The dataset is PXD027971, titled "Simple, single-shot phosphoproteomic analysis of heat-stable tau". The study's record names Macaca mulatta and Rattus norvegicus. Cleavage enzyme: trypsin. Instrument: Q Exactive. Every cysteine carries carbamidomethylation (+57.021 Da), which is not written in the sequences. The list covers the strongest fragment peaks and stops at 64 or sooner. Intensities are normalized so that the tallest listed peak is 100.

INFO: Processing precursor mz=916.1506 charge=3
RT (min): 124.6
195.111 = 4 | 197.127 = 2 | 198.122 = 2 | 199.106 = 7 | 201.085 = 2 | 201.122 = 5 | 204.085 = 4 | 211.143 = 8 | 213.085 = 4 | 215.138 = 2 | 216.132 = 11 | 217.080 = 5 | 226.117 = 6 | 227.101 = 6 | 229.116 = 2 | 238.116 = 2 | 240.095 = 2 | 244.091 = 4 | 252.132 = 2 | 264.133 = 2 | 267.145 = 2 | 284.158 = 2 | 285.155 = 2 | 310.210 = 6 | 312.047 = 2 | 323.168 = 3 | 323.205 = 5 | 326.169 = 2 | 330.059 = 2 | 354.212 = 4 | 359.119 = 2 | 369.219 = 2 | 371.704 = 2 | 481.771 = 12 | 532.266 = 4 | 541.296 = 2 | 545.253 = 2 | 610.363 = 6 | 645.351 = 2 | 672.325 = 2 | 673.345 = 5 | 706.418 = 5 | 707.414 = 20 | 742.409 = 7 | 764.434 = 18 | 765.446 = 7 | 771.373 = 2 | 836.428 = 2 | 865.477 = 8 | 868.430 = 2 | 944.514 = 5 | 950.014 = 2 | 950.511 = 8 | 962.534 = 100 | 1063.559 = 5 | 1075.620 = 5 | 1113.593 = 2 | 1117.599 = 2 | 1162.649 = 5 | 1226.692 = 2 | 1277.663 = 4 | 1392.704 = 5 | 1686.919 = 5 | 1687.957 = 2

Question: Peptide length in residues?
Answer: Residue count: 25.

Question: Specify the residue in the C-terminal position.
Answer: R (arginine).

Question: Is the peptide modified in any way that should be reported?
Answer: Yes, modified as follows: phosphorylation on S3.

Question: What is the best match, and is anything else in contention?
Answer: SKS(ph)PPKVPIVIQDDSLPTGPPPQIR, probability 0.85

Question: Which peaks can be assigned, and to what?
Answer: 610.363 y5 | 707.414 y6 +P | 354.212 y6++ | 764.434 y7 +G | 865.477 y8 +T | 962.534 y9 +P | 481.771 y9++ | 1075.620 y10 +L | 1162.649 y11 +S | 1277.663 y12 +D | 1392.704 y13 +D | 216.132 b2 +SK | 1113.593 b10 | 1226.692 b11 +I | 836.428 b15++ | 944.514 y9-H2O | 198.122 b2-H2O | 199.106 b2-NH3 | 285.155 b3-H3PO4 | 706.418 b7-H3PO4 | 1686.919 b16-H3PO4 | 195.111 int. PP | 197.127 int. VP | 201.122 int. SL | 211.143 int. PI | 226.117 int. PQ | 244.091 int. QD | 252.132 int. GPP | 310.210 int. VPI | 323.168 int. PPQ | 323.205 int. PPK | 359.119 int. QDD

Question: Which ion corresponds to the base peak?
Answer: m/z 962.534 is y9: the last 9 residues (PTGPPPQIR), charge 1+.